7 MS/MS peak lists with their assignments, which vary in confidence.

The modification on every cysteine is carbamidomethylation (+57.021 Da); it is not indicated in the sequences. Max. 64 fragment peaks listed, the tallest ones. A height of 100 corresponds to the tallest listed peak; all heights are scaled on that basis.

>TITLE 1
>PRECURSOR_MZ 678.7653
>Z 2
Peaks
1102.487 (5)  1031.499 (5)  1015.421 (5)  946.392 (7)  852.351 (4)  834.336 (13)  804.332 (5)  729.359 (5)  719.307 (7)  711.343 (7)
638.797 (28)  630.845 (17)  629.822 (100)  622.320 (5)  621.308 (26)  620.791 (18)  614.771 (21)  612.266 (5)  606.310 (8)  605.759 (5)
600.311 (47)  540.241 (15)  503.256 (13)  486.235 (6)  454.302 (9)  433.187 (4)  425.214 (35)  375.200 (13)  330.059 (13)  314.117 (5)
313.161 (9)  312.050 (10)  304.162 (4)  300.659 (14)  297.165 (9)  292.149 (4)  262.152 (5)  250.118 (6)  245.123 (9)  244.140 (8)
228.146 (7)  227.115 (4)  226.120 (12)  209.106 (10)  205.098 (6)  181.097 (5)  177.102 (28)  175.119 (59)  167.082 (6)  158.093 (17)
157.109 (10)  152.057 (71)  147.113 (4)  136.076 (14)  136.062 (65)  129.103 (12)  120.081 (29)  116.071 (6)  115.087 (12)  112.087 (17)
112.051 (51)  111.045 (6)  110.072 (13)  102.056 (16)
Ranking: {"RSS[+79.9663]GFSDDYSR": "good"}
Modifications: phosphorylation on S3
Elemental formula: C52H78N17O24P
Bonds covered: 6 of 10
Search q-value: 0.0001
Protein's organism: Neurospora crassa
Annotated peaks:
* 112.087 = immonium R-NH3
* 120.081 = immonium F
* 136.076 = immonium Y
* 157.109 = y1-H2O
* 158.093 = y1-NH3
* 175.119 = y1
* 227.115 = b2-NH3
* 244.140 = b2
* 245.123 = y2-NH3
* 262.152 = y2
* 313.161 = b3-H3PO4
* 425.214 = y3
* 540.241 = y4
* 719.307 = b7-H3PO4
* 834.336 = b8-H3PO4
* 946.392 = y8
* 1015.421 = y9-H3PO4

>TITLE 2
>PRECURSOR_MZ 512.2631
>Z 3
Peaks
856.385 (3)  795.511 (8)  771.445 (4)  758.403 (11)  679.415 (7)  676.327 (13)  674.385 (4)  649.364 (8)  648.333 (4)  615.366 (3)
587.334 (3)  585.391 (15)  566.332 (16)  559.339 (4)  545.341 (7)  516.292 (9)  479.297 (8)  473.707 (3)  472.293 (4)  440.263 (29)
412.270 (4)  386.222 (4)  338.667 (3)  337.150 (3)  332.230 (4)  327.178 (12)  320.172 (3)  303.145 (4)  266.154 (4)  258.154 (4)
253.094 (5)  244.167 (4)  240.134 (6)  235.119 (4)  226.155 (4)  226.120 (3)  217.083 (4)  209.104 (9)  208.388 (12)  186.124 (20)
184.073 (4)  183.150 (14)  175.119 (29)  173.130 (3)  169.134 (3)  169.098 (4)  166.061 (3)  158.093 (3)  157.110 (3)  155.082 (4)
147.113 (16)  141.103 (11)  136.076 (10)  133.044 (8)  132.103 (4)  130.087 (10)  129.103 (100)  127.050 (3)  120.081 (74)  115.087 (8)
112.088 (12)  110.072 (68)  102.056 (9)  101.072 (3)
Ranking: {"RTS[+79.9663]LFGNLSFGKK": "good", "RT[+79.9663]SLFGNLSFGKK": "speculative"}
These differ only in where the modification sits.
Modifications: phosphorylation on S3
Elemental formula: C66H108N19O21P
Bonds covered: 6 of 12
Protein's organism: Neurospora crassa
Annotated peaks (first sequence):
* 112.088 = immonium R-NH3
* 120.081 = immonium F
* 129.103 = y1-H2O
* 130.087 = y1-NH3
* 147.113 = y1
* 258.154 = b2
* 327.178 = b3-H3PO4
* 332.230 = y3
* 440.263 = b4-H3PO4
* 479.297 = y4
* 566.332 = y5
* 587.334 = b5-H3PO4
* 679.415 = y6
* 758.403 = b7-H3PO4
* 856.385 = b7

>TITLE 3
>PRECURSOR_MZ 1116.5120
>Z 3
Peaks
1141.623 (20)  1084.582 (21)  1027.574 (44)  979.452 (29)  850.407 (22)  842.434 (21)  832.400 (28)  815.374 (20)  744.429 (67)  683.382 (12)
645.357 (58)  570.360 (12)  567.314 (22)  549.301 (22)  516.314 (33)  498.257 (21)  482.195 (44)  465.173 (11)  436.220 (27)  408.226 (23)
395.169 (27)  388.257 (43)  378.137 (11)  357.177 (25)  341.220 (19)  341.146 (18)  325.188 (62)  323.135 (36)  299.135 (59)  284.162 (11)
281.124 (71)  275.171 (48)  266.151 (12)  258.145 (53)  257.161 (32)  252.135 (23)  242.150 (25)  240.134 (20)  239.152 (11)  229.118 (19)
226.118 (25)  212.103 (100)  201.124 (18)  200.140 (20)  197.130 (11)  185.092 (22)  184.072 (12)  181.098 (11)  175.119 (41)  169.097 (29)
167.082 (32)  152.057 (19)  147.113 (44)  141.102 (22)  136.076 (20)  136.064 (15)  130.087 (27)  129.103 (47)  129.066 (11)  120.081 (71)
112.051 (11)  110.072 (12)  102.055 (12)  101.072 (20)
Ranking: {"SNPNS[+79.9663]PATVEPNLLEADFDDGGPSVVEQIQK": "tentative", "S[+79.9663]NPNSPATVEPNLLEADFDDGGPSVVEQIQK": "speculative", "SNPNSPAT[+79.9663]VEPNLLEADFDDGGPSVVEQIQK": "speculative"}
These differ only in where the modification sits.
Protein's organism: Neurospora crassa
Annotated peaks (first sequence):
* 101.072 = immonium Q
* 102.055 = immonium E
* 120.081 = immonium F
* 129.103 = y1-H2O
* 130.087 = y1-NH3
* 141.102 = internal PA-CO
* 147.113 = y1
* 167.082 = internal PS-H2O
* 169.097 = internal PA
* 184.072 = b2-H2O
* 185.092 = internal PS
* 201.124 = internal TV
* 212.103 = internal NP
* 229.118 = internal VE
* 242.150 = internal QI
* 257.161 = y2-H2O
* 258.145 = y2-NH3
* 266.151 = internal PSV-H2O
* 275.171 = y2
* 281.124 = b3-H2O
* 284.162 = internal PSV
* 299.135 = b3
* 323.135 = internal EPN-H2O
* 325.188 = internal PNL
* 341.146 = internal EPN
* 341.220 = internal NLL
* 357.177 = internal VEQ
* 388.257 = y3
* 395.169 = b4-H2O
* 482.195 = b5-H3PO4
* 498.257 = internal PATVE
* 516.314 = y4
* 567.314 = internal PNLLE
* 645.357 = y5
* 744.429 = y6
* 850.407 = b9-H3PO4
* 979.452 = b10-H3PO4
* 1027.574 = y9
* 1141.623 = y11

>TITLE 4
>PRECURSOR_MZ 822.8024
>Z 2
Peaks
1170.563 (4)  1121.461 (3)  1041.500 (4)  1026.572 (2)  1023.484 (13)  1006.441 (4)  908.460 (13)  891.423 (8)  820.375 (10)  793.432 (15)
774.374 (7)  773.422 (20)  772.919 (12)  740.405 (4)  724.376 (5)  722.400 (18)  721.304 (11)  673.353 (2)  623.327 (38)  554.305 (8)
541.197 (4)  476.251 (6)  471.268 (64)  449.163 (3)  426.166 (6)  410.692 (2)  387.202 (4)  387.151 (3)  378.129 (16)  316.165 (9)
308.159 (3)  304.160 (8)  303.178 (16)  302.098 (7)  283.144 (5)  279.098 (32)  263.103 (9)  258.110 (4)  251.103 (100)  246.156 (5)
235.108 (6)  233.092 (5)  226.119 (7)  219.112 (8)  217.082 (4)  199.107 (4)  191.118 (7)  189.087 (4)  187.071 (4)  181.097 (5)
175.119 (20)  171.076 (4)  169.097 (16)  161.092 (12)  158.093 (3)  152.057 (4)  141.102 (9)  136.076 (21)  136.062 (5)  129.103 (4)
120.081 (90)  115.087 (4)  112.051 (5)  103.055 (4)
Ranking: {"DYFDDAVS[+79.9663]T[+79.9663]PAGAR": "firm"}
Modifications: phosphorylation on S8 and phosphorylation on T9
Elemental formula: C64H95N17O30P2
Bonds covered: 7 of 13
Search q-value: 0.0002
Protein's organism: Neurospora crassa
Annotated peaks:
* 120.081 = immonium F
* 136.076 = immonium Y
* 141.102 = internal PA-CO
* 158.093 = y1-NH3
* 169.097 = internal PA
* 175.119 = y1
* 187.071 = internal DA
* 226.119 = internal PAG
* 235.108 = internal FD-CO
* 246.156 = y2
* 251.103 = a2
* 263.103 = internal FD
* 279.098 = b2
* 302.098 = internal DDA
* 303.178 = y3
* 378.129 = internal FDD
* 410.692 = y8-H3PO4^2
* 426.166 = b3
* 471.268 = y5
* 541.197 = b4
* 554.305 = y6-H3PO4
* 721.304 = y7-H3PO4
* 820.375 = y8-H3PO4
* 1006.441 = y10-H3PO4
* 1121.461 = y11-H3PO4

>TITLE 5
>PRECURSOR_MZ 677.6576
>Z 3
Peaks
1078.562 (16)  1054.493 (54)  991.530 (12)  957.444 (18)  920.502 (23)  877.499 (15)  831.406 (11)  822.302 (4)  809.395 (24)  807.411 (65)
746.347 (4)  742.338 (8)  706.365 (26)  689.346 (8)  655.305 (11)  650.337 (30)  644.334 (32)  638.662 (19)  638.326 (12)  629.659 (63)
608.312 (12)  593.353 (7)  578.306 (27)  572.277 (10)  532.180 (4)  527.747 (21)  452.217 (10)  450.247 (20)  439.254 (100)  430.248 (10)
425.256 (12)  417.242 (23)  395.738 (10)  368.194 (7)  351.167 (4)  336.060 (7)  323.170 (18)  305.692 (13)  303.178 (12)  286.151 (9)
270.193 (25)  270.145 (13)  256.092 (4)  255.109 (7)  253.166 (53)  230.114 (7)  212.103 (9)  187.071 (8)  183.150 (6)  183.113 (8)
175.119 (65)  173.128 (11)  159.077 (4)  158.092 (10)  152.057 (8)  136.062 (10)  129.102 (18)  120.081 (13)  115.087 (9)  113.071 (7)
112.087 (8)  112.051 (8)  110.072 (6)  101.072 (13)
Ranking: {"QGS[+79.9663]LTGESLSALTQQFQR": "tentative", "QGSLT[+79.9663]GESLSALTQQFQR": "speculative", "QGSLTGES[+79.9663]LSALTQQFQR": "speculative"}
These differ only in where the modification sits.
Protein's organism: Neurospora crassa
Annotated peaks (first sequence):
* 101.072 = a1
* 112.087 = immonium R-NH3
* 120.081 = immonium F
* 158.092 = a2
* 175.119 = y1
* 255.109 = b3-H3PO4
* 286.151 = y2-NH3
* 303.178 = y2
* 336.060 = b3-NH3
* 368.194 = b4-H3PO4
* 450.247 = y3
* 578.306 = y4
* 655.305 = b7-H3PO4
* 706.365 = y5
* 742.338 = b8-H3PO4
* 807.411 = y6
* 822.302 = b8-H2O
* 920.502 = y7
* 991.530 = y8
* 1078.562 = y9

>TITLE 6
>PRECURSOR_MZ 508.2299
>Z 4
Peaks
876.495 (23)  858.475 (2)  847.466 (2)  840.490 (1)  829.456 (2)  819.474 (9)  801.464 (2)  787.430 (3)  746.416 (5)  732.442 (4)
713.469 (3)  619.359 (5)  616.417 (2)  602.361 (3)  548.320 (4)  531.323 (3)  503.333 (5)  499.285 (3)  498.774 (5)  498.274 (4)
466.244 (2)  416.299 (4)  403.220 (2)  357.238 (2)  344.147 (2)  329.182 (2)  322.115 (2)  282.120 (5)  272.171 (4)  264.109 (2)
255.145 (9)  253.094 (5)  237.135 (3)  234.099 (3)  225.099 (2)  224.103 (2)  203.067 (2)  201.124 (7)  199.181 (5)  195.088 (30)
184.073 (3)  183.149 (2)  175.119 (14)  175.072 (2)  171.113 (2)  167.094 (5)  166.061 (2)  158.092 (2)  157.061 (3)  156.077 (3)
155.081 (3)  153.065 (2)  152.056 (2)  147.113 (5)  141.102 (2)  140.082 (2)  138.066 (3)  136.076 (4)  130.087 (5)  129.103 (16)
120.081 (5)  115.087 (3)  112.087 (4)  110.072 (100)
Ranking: {"SDVHDIDHS[+79.9663]PTGSADRLK": "good"}
Modifications: phosphorylation on S9
Elemental formula: C80H129N26O34P
Bonds covered: 7 of 17
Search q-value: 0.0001
Protein's organism: Neurospora crassa
Annotated peaks:
* 110.072 = immonium H
* 112.087 = immonium R-NH3
* 129.103 = y1-H2O
* 130.087 = y1-NH3
* 147.113 = y1
* 175.072 = a2
* 203.067 = b2
* 344.147 = internal DID
* 416.299 = y3
* 531.323 = y4
* 602.361 = y5
* 746.416 = y7
* 829.456 = y8-H2O
* 847.466 = y8

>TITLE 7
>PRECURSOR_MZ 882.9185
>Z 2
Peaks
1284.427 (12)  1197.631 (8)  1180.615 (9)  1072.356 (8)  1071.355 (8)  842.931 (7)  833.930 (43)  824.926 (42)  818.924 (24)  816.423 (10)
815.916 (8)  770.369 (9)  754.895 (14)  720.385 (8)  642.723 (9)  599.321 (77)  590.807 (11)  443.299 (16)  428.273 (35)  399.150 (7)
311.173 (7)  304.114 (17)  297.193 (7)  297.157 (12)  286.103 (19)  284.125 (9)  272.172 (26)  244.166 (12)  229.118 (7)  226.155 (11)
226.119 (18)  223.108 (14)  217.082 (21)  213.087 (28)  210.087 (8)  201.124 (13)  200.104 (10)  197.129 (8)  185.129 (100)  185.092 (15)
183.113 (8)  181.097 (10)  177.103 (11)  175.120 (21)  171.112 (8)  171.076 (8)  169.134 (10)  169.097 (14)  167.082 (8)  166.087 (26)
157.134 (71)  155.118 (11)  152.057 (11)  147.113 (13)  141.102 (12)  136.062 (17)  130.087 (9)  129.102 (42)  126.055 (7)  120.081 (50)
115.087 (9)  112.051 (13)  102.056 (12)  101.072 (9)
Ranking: {"ASS[+79.9663]LEPQASLASDRPR": "good", "AS[+79.9663]SLEPQASLASDRPR": "speculative"}
These differ only in where the modification sits.
Modifications: phosphorylation on S3
Elemental formula: C69H118N23O29P
Bonds covered: 5 of 15
Protein's organism: Neurospora crassa
Annotated peaks (first sequence):
* 101.072 = immonium Q
* 102.056 = immonium E
* 175.120 = y1
* 272.172 = y2
* 297.157 = internal PQA
* 428.273 = y3
* 590.807 = y11-NH3^2
* 599.321 = y11^2
* 720.385 = y13^2
* 754.895 = y14-H3PO4^2
* 833.930 = precursor-H3PO4^2
* 1180.615 = y11-NH3
* 1197.631 = y11

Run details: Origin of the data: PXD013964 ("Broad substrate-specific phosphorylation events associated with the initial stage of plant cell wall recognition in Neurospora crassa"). Taxon: Neurospora crassa. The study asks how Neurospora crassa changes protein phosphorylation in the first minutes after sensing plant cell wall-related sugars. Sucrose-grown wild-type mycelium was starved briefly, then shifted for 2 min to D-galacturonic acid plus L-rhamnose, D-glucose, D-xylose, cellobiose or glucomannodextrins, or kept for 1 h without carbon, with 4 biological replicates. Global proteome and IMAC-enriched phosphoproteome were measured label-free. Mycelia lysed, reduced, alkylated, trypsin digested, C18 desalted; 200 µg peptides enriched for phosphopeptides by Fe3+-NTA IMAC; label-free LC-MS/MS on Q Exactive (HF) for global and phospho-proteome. Protease used: trypsin.